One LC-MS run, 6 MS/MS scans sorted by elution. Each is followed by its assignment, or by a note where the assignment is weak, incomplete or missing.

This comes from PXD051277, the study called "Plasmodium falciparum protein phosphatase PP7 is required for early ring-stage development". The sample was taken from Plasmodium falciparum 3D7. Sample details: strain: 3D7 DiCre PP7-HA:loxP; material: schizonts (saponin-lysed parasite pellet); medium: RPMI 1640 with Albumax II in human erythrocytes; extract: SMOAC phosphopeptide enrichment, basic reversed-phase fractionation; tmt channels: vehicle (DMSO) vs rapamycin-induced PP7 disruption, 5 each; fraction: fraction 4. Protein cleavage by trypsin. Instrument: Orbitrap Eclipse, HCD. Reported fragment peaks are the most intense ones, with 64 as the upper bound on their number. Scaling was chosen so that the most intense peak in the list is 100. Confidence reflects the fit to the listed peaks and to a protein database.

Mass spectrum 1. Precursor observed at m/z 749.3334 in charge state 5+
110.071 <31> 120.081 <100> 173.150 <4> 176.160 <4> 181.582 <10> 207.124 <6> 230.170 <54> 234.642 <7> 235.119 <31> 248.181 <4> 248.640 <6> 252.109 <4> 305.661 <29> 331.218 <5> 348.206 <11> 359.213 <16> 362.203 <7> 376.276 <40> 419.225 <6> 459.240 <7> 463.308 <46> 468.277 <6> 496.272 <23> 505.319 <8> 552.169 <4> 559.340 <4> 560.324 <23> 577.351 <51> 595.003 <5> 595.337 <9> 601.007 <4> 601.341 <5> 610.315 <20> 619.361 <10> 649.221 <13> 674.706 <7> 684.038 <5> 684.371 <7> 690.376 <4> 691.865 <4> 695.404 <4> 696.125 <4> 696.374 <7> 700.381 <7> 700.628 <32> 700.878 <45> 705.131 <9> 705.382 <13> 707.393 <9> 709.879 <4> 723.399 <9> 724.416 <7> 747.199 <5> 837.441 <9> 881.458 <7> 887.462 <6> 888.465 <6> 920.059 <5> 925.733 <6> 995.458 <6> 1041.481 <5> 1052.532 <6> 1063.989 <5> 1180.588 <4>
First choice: [TMT6plex]-EHNINTNQTHNNNNNHPHS[Phospho]DDDFFNSK[TMT6plex] 0.50; [TMT6plex]-EHNINTNQT[Phospho]HNNNNNHPHSDDDFFNSK[TMT6plex] 0.40
The doubt is over which residue is modified.
Precursor neutral mass: 3741.631 Da
Fragment assignments under the best match:
110.071 <31> [Imm-H] 120.081 <100> [Imm-F] 173.150 <4> [none] 176.160 <4> [none] 181.582 <10> [none] 207.124 <6> [int(HP-CO)] 230.170 <54> [whole tag] 234.642 <7> [none] 235.119 <31> [int(HP)] 248.181 <4> [none] 248.640 <6> [b2^2] 252.109 <4> [int(HN)] 305.661 <29> [b3^2] 331.218 <5> [a1] 348.206 <11> [none] 359.213 <16> [b1] 362.203 <7> [b4^2] 376.276 <40> [y1] 419.225 <6> [b5^2] 459.240 <7> [none] 463.308 <46> [y2] 468.277 <6> [a2] 496.272 <23> [b2] 505.319 <8> [none] 552.169 <4> [none] 559.340 <4> [y3-H2O] 560.324 <23> [y3-NH3] 577.351 <51> [y3] 595.003 <5> [none] 595.337 <9> [none] 601.007 <4> [none] 601.341 <5> [none] 610.315 <20> [b3] 619.361 <10> [none] 649.221 <13> [none] 674.706 <7> [none] 684.038 <5> [none] 684.371 <7> [none] 690.376 <4> [none] 691.865 <4> [none] 695.404 <4> [a4] 696.125 <4> [none] 696.374 <7> [none] 700.381 <7> [none] 700.628 <32> [none] 700.878 <45> [none] 705.131 <9> [none] 705.382 <13> [b4-H2O] 707.393 <9> [y4-NH3] 709.879 <4> [none] 723.399 <9> [b4] 724.416 <7> [y4] 747.199 <5> [int(PHS[Phospho]DDD)] 837.441 <9> [b5] 881.458 <7> [none] 887.462 <6> [none] 888.465 <6> [none] 920.059 <5> [none] 925.733 <6> [none] 995.458 <6> [none] 1041.481 <5> [none] 1052.532 <6> [b7] 1063.989 <5> [none] 1180.588 <4> [b8]

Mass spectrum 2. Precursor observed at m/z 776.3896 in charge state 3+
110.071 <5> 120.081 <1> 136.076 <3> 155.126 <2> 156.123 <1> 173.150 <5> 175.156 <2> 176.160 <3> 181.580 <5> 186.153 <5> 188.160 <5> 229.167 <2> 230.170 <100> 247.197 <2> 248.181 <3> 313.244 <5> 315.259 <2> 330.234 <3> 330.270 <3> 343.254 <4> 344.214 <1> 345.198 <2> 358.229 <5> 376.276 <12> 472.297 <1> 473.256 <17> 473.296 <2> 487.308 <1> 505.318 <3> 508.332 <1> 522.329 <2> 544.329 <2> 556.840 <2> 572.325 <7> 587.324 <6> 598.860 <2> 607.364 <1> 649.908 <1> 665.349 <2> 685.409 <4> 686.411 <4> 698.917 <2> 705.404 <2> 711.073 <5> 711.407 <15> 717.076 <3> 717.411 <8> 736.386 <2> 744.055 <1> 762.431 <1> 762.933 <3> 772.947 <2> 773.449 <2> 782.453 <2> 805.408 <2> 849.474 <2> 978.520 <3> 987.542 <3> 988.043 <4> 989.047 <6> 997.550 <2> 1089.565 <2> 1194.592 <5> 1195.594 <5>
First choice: [TMT6plex]-IEDK[TMT6plex]VS[Phospho]TIS[Phospho]AC[Carbamidomethyl]EK[TMT6plex] 0.80; [TMT6plex]-IEDK[TMT6plex]VST[Phospho]IS[Phospho]AC[Carbamidomethyl]EK[TMT6plex] 0.05
The doubt is over which residue is modified.
Precursor neutral mass: 2326.147 Da
Fragment assignments under the best match:
110.071 <5> [none] 120.081 <1> [none] 136.076 <3> [none] 155.126 <2> [none] 156.123 <1> [none] 173.150 <5> [none] 175.156 <2> [none] 176.160 <3> [none] 181.580 <5> [none] 186.153 <5> [none] 188.160 <5> [none] 229.167 <2> [none] 230.170 <100> [whole tag] 247.197 <2> [none] 248.181 <3> [none] 313.244 <5> [none] 315.259 <2> [a1] 330.234 <3> [none] 330.270 <3> [none] 343.254 <4> [b1] 344.214 <1> [none] 345.198 <2> [none] 358.229 <5> [none] 376.276 <12> [y1] 472.297 <1> [b2] 473.256 <17> [none] 473.296 <2> [none] 487.308 <1> [y2-H2O] 505.318 <3> [y2] 508.332 <1> [none] 522.329 <2> [b5^2] 544.329 <2> [none] 556.840 <2> [b6-H3PO4^2] 572.325 <7> [none] 587.324 <6> [b3] 598.860 <2> [none] 607.364 <1> [b7-H3PO4^2] 649.908 <1> [none] 665.349 <2> [y3] 685.409 <4> [none] 686.411 <4> [none] 698.917 <2> [none] 705.404 <2> [none] 711.073 <5> [none] 711.407 <15> [none] 717.076 <3> [none] 717.411 <8> [none] 736.386 <2> [y4] 744.055 <1> [none] 762.431 <1> [none] 762.933 <3> [none] 772.947 <2> [none] 773.449 <2> [none] 782.453 <2> [none] 805.408 <2> [y5-H3PO4] 849.474 <2> [none] 978.520 <3> [none] 987.542 <3> [none] 988.043 <4> [none] 989.047 <6> [none] 997.550 <2> [none] 1089.565 <2> [none] 1194.592 <5> [none] 1195.594 <5> [none]

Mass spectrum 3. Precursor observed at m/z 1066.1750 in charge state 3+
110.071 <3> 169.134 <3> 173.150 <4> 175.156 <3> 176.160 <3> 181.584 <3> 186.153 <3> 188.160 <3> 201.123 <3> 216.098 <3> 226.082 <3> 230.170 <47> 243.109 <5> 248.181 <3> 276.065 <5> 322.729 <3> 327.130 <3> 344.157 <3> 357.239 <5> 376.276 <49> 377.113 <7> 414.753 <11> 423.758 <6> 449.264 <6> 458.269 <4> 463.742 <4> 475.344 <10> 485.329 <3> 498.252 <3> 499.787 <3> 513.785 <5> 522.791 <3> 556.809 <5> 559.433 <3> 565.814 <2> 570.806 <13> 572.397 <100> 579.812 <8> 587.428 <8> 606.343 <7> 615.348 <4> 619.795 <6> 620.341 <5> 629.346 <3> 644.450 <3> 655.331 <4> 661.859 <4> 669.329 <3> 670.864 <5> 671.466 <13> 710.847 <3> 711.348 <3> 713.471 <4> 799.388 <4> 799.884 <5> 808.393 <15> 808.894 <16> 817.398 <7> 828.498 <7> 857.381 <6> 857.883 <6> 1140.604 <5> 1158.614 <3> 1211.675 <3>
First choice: [TMT6plex]-K[TMT6plex]GS[Phospho]DSENVTC[Carbamidomethyl]DIEET[Phospho]NQVPVK[TMT6plex] 0.75; [TMT6plex]-K[TMT6plex]GS[Phospho]DSENVT[Phospho]C[Carbamidomethyl]DIEETNQVPVK[TMT6plex] 0.20
The doubt is over which residue is modified.
Precursor neutral mass: 3195.503 Da
Fragment assignments under the best match:
110.071 <3> [none] 169.134 <3> [none] 173.150 <4> [none] 175.156 <3> [none] 176.160 <3> [none] 181.584 <3> [none] 186.153 <3> [none] 188.160 <3> [none] 201.123 <3> [int(VT)] 216.098 <3> [none] 226.082 <3> [none] 230.170 <47> [whole tag] 243.109 <5> [int(NQ)] 248.181 <3> [none] 276.065 <5> [int(C[Carbamidomethyl]D)] 322.729 <3> [b2^2] 327.130 <3> [none] 344.157 <3> [none] 357.239 <5> [b3-H3PO4^2] 376.276 <49> [y1] 377.113 <7> [int(TC[Carbamidomethyl]D)] 414.753 <11> [b4-H3PO4^2] 423.758 <6> [none] 449.264 <6> [none] 458.269 <4> [b5-H3PO4^2] 463.742 <4> [b4^2] 475.344 <10> [y2] 485.329 <3> [none] 498.252 <3> [b5-H2O^2] 499.787 <3> [none] 513.785 <5> [none] 522.791 <3> [b6-H3PO4^2] 556.809 <5> [none] 559.433 <3> [a1] 565.814 <2> [none] 570.806 <13> [none] 572.397 <100> [y3] 579.812 <8> [b7-H3PO4^2] 587.428 <8> [b1] 606.343 <7> [none] 615.348 <4> [none] 619.795 <6> [b7-H2O^2] 620.341 <5> [none] 629.346 <3> [b8-H3PO4^2] 644.450 <3> [b2] 655.331 <4> [none] 661.859 <4> [none] 669.329 <3> [b8-H2O^2] 670.864 <5> [none] 671.466 <13> [y4] 710.847 <3> [none] 711.348 <3> [none] 713.471 <4> [b3-H3PO4] 799.388 <4> [none] 799.884 <5> [none] 808.393 <15> [none] 808.894 <16> [none] 817.398 <7> [b11-H3PO4^2] 828.498 <7> [b4-H3PO4] 857.381 <6> [b11-H2O^2] 857.883 <6> [b11-H2O^2 isotope] 1140.604 <5> [none] 1158.614 <3> [b7-H3PO4] 1211.675 <3> [none]

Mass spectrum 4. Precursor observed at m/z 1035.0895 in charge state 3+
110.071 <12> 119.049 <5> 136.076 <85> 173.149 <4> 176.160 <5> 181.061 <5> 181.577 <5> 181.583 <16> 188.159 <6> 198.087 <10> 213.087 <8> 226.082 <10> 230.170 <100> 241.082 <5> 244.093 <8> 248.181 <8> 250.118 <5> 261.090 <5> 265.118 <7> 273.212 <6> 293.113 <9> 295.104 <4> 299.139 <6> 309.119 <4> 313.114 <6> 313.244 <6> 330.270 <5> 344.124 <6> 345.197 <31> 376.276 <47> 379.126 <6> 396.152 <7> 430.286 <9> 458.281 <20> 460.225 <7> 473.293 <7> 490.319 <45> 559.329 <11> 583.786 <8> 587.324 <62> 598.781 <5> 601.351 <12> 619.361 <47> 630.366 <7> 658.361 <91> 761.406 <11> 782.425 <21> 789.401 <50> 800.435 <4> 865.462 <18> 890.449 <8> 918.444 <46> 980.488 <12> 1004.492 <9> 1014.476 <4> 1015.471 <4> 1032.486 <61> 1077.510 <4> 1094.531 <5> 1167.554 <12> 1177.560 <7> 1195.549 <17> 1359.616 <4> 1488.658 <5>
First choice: [TMT6plex]-DLEAMENYYEENT[Phospho]NDT[Phospho]YENK[TMT6plex] 0.55; [TMT6plex]-DLEAMENYY[Phospho]EENTNDT[Phospho]YENK[TMT6plex] 0.40
The doubt is over which residue is modified.
Precursor neutral mass: 3102.247 Da
Fragment assignments under the best match:
110.071 <12> [none] 119.049 <5> [none] 136.076 <85> [Imm-Y] 173.149 <4> [none] 176.160 <5> [none] 181.061 <5> [none] 181.577 <5> [none] 181.583 <16> [none] 188.159 <6> [none] 198.087 <10> [none] 213.087 <8> [none] 226.082 <10> [int(EN-H2O)] 230.170 <100> [whole tag] 241.082 <5> [none] 244.093 <8> [int(EN)] 248.181 <8> [none] 250.118 <5> [none] 261.090 <5> [int(ME)] 265.118 <7> [int(YE-CO)] 273.212 <6> [none] 293.113 <9> [int(YE)] 295.104 <4> [none] 299.139 <6> [none] 309.119 <4> [none] 313.114 <6> [none] 313.244 <6> [none] 330.270 <5> [none] 344.124 <6> [none] 345.197 <31> [b1] 376.276 <47> [y1] 379.126 <6> [none] 396.152 <7> [none] 430.286 <9> [a2] 458.281 <20> [b2] 460.225 <7> [none] 473.293 <7> [y2-NH3] 490.319 <45> [y2] 559.329 <11> [a3] 583.786 <8> [none] 587.324 <62> [b3] 598.781 <5> [none] 601.351 <12> [y3-H2O] 619.361 <47> [y3] 630.366 <7> [a4] 658.361 <91> [b4] 761.406 <11> [a5] 782.425 <21> [y4] 789.401 <50> [b5] 800.435 <4> [none] 865.462 <18> [y5-H3PO4] 890.449 <8> [a6] 918.444 <46> [b6] 980.488 <12> [y6-H3PO4] 1004.492 <9> [a7] 1014.476 <4> [b7-H2O] 1015.471 <4> [b7-H2O isotope] 1032.486 <61> [b7] 1077.510 <4> [none] 1094.531 <5> [y7-H3PO4] 1167.554 <12> [a8] 1177.560 <7> [none] 1195.549 <17> [b8] 1359.616 <4> [none] 1488.658 <5> [none]

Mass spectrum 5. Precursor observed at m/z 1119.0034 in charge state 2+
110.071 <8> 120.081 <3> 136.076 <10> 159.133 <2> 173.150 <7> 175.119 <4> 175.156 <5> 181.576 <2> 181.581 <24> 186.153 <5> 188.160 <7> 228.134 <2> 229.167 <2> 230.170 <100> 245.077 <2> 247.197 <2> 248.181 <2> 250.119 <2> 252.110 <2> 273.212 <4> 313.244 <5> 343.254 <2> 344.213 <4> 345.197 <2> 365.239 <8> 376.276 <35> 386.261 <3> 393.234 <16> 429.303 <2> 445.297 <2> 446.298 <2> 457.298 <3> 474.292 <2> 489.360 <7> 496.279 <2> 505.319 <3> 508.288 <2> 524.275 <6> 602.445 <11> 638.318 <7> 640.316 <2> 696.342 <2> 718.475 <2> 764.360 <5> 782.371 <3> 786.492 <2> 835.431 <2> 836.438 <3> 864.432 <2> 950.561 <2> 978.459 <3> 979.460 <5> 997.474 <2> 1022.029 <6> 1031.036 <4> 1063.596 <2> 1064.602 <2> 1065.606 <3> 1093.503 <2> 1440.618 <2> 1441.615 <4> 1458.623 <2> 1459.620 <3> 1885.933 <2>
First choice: [TMT6plex]-YMNGS[Phospho]VDNYS[Phospho]DLIK[TMT6plex] 0.95
Modifications: a TMT 6/10/11-plex tag on the N-terminus, phosphorylation on S5, phosphorylation on S10 and a TMT 6/10/11-plex tag on K14; Precursor neutral mass: 2235.992 Da; Order taken from the database: G4-D11
Fragment assignments:
110.071 <8> [none] 120.081 <3> [none] 136.076 <10> [Imm-Y] 159.133 <2> [none] 173.150 <7> [none] 175.119 <4> [none] 175.156 <5> [none] 181.576 <2> [none] 181.581 <24> [none] 186.153 <5> [none] 188.160 <7> [none] 228.134 <2> [none] 229.167 <2> [none] 230.170 <100> [whole tag] 245.077 <2> [none] 247.197 <2> [none] 248.181 <2> [none] 250.119 <2> [none] 252.110 <2> [none] 273.212 <4> [none] 313.244 <5> [none] 343.254 <2> [none] 344.213 <4> [none] 345.197 <2> [none] 365.239 <8> [a1] 376.276 <35> [y1] 386.261 <3> [none] 393.234 <16> [b1] 429.303 <2> [none] 445.297 <2> [none] 446.298 <2> [none] 457.298 <3> [none] 474.292 <2> [none] 489.360 <7> [y2] 496.279 <2> [a2] 505.319 <3> [none] 508.288 <2> [none] 524.275 <6> [b2] 602.445 <11> [y3] 638.318 <7> [b3] 640.316 <2> [none] 696.342 <2> [none] 718.475 <2> [none] 764.360 <5> [b5-H3PO4] 782.371 <3> [none] 786.492 <2> [y5-H3PO4] 835.431 <2> [none] 836.438 <3> [none] 864.432 <2> [none] 950.561 <2> [none] 978.459 <3> [b7-H3PO4] 979.460 <5> [none] 997.474 <2> [none] 1022.029 <6> [none] 1031.036 <4> [none] 1063.596 <2> [y7-H3PO4] 1064.602 <2> [y7-H3PO4 isotope] 1065.606 <3> [y7-H3PO4 2nd isotope] 1093.503 <2> [none] 1440.618 <2> [none] 1441.615 <4> [none] 1458.623 <2> [none] 1459.620 <3> [none] 1885.933 <2> [none]

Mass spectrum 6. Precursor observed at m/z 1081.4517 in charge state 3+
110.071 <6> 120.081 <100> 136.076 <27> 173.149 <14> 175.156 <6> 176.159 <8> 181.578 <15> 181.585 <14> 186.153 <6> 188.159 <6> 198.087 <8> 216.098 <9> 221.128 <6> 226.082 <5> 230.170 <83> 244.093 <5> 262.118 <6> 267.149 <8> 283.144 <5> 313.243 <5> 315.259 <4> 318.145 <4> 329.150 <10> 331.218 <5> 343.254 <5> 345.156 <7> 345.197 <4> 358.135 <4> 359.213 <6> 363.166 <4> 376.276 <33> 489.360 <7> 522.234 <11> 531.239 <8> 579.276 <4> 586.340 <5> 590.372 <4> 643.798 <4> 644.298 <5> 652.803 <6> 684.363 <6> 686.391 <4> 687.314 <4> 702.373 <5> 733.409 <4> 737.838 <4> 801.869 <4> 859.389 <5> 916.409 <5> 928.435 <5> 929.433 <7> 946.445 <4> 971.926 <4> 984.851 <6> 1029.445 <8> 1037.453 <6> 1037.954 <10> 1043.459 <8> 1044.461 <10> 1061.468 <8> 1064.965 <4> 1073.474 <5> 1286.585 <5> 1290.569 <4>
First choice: [TMT6plex]-SRNDEDDLESTQNNENAYFNT[Phospho]FFY 0.35; [TMT6plex]-SRNDEDDLESTQNNENAY[Phospho]FNTFFY 0.10; [TMT6plex]-SRNDEDDLES[Phospho]TQNNENAYFNTFFY 0.05; [TMT6plex]-SRNDEDDLEST[Phospho]QNNENAYFNTFFY 0.05
The doubt is over which residue is modified.
Precursor neutral mass: 3241.333 Da
Fragment assignments under the best match:
110.071 <6> [none] 120.081 <100> [Imm-F] 136.076 <27> [Imm-Y] 173.149 <14> [none] 175.156 <6> [none] 176.159 <8> [none] 181.578 <15> [none] 181.585 <14> [none] 186.153 <6> [none] 188.159 <6> [none] 198.087 <8> [none] 216.098 <9> [none] 221.128 <6> [none] 226.082 <5> [none] 230.170 <83> [whole tag] 244.093 <5> [none] 262.118 <6> [none] 267.149 <8> [none] 283.144 <5> [none] 313.243 <5> [none] 315.259 <4> [none] 318.145 <4> [none] 329.150 <10> [y2] 331.218 <5> [none] 343.254 <5> [none] 345.156 <7> [none] 345.197 <4> [none] 358.135 <4> [int(NNE)] 359.213 <6> [none] 363.166 <4> [none] 376.276 <33> [none] 489.360 <7> [none] 522.234 <11> [b7-H2O^2] 531.239 <8> [b7^2] 579.276 <4> [none] 586.340 <5> [none] 590.372 <4> [none] 643.798 <4> [none] 644.298 <5> [none] 652.803 <6> [none] 684.363 <6> [b4-H2O] 686.391 <4> [none] 687.314 <4> [none] 702.373 <5> [b4] 733.409 <4> [none] 737.838 <4> [none] 801.869 <4> [none] 859.389 <5> [none] 916.409 <5> [none] 928.435 <5> [b6-H2O] 929.433 <7> [none] 946.445 <4> [b6] 971.926 <4> [none] 984.851 <6> [none] 1029.445 <8> [none] 1037.453 <6> [b16-NH3^2] 1037.954 <10> [b16-NH3^2 isotope] 1043.459 <8> [b7-H2O] 1044.461 <10> [b7-H2O isotope] 1061.468 <8> [b7] 1064.965 <4> [none] 1073.474 <5> [none] 1286.585 <5> [none] 1290.569 <4> [none]